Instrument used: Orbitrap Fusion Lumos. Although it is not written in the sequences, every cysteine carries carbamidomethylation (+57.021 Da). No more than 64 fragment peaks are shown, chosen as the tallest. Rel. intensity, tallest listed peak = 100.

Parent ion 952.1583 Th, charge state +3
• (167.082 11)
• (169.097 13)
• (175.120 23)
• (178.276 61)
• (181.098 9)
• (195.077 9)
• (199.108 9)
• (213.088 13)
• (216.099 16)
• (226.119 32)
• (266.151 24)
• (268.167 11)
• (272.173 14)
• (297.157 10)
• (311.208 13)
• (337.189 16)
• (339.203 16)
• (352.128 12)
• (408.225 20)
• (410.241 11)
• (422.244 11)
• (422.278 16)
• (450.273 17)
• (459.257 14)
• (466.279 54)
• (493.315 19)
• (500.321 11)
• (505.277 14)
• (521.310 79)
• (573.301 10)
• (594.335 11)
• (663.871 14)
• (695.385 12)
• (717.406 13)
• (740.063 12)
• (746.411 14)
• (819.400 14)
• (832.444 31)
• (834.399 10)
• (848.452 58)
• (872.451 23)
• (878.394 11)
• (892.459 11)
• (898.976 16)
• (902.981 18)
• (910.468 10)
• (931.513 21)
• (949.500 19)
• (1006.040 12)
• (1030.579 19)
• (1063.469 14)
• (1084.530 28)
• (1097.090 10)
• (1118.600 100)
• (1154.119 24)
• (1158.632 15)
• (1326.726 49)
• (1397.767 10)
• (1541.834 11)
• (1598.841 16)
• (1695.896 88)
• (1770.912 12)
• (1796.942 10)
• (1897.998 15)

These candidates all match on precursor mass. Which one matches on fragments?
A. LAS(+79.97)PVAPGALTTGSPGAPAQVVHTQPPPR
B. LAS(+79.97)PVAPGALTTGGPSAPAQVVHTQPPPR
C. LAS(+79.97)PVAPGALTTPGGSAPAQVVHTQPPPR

C, sequence LAS(+79.97)PVAPGALTTPGGSAPAQVVHTQPPPR. Matches (b and y ions) = 22 for A, 22 for B and 24 for C.

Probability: 99%
Peak labels: y23++ (1118.600), y17 (1695.896), b6-H3PO4 (521.310), y17++ (848.452), y4 (466.279), y12 (1326.726), int(QP) (226.119), y7 (832.444), y24++ (1154.119), y1 (175.120), y8 (931.513), y19++ (949.500), y9 (1030.579), b5-H3PO4 (450.273), int(GSA) (216.099), y16 (1598.841), y18++ (898.976), int(PGAL) (339.203), y10 (1158.632), y19 (1897.998), y12++ (663.871), y2 (272.173), int(AP) (169.097), y20++ (1006.040), y6 (695.385), b3 (352.128), int(PVAPG) (422.244), int(PVA) (268.167), y5 (594.335), y15 (1541.834), y13 (1397.767), int(PAQ) (297.157), y18 (1796.942), int(TP) (199.108), int(TP-H2O) (181.098)